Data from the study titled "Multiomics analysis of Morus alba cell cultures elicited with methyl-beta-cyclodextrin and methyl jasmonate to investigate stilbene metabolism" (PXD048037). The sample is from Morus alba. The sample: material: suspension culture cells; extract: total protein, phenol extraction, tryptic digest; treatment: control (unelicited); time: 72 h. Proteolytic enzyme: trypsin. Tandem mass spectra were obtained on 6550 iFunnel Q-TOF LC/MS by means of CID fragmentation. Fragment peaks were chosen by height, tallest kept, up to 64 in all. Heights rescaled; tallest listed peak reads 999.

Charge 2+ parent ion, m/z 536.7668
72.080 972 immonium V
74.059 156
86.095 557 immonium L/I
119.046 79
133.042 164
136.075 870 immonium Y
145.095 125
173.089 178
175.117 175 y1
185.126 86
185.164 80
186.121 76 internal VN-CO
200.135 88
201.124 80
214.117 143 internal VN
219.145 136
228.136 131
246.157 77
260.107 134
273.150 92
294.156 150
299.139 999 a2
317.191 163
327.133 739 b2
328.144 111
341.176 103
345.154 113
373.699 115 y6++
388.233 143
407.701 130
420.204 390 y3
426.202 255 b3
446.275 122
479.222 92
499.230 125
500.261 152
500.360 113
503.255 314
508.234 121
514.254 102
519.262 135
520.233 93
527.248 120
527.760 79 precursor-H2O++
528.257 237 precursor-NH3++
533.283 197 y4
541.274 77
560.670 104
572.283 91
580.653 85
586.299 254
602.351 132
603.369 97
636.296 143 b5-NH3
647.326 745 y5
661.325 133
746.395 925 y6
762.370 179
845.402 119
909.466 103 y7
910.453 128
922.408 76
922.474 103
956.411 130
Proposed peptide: YYVNLMNR [0.99]
PTMs: none | Error: +1.8 ppm | Backbone bonds with an ion: 6 of 7 | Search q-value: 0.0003 | Residues the ladder does not order: M6-N7